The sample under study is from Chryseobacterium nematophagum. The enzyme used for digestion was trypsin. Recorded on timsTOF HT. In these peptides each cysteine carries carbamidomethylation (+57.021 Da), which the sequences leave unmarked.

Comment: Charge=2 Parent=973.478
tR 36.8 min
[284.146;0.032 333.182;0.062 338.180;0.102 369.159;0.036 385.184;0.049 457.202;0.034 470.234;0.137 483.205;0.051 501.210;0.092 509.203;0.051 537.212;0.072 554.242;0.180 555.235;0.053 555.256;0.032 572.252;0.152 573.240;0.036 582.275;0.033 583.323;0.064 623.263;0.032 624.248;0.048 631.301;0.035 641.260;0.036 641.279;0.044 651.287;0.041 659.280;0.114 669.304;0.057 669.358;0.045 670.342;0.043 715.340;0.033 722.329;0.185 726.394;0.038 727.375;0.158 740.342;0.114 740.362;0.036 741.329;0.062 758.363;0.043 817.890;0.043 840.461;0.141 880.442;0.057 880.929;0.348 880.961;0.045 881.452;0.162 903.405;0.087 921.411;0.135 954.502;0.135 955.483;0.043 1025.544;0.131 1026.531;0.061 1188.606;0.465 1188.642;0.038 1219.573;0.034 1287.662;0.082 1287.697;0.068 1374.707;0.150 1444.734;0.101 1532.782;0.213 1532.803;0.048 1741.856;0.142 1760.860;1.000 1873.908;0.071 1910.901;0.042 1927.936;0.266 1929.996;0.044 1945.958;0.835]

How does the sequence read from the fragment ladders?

The precursor appears at m/z 973.478 with charge 2+; its neutral mass is 1944.941 Da.

Reading from the C-terminal end, the y series starts at water plus a proton (19.018):
y? 333.182: +314.164 = a gap (could be K + W, in either order)
y? 470.234: +137.052 = H
y? 583.323: +113.089 = L/I
y? 670.342: +87.019 = S
y? 727.375: +57.033 = G
y? 840.461: +113.086 = L/I
y? 954.502: +114.041 = N
y? 1025.544: +71.042 = A
y? 1188.606: +163.062 = Y
y? 1287.662: +99.056 = V
y? 1374.707: +87.045 = S
y? 1532.782: +158.075 = a gap (could be A + S, or G + T, in either order)
y? 1760.860: +228.078 = a gap (could be M + P, or N + N, in either order)
Subtracting the last y ion from MH+: 185.09 = a gap (could be A + N, or G + Q, in either order)

Starting from a proton (1.007), the b series reads from the N-terminus:
b? 501.210: +500.203 = an unassigned stretch
b? 572.252: +71.042 = A
b? 659.280: +87.028 = S
b? 758.363: +99.083 = V
b? 921.411: +163.048 = Y
b? 1219.573: +298.162 = an unassigned stretch

Across the two ladders, b 501.210 to the complement of y 1532.782: 87.04 = S

Reading, N- to C-terminus: [gap 185.09][gap 228.078]SASVYANLGSLH[gap 314.164] (unresolved stretches are given as masses). Any L could be I.

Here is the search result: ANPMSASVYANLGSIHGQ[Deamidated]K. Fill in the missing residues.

185.09 = AN (calculated 185.080)
228.078 = PM (calculated 228.093)
314.164 = GQ[Deamidated]K (calculated 314.159)
The whole peptide comes to 1944.936 Da, against 1944.941 measured.

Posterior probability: 0.95
Identified fragments: y17 1760.860 | precursor 1945.958 | y11 1188.606 | y17++ 880.929 | y15 1532.782 | b6-H2O 554.242 | y7 727.375 | b6 572.252 | y13 1374.707 | y8 840.461 | y4 470.234 | y9 954.502 | b9 921.411 | y10 1025.544 | b8-H2O 740.342 | b7 659.280 | b5 501.210 | b9-H2O 903.405 | y12 1287.662 | y5 583.323 | y3 333.182 | b8-NH3 741.329 | b5-H2O 483.205 | b7-H2O 641.279 | y6 670.342 | b8 758.363 | b12 1219.573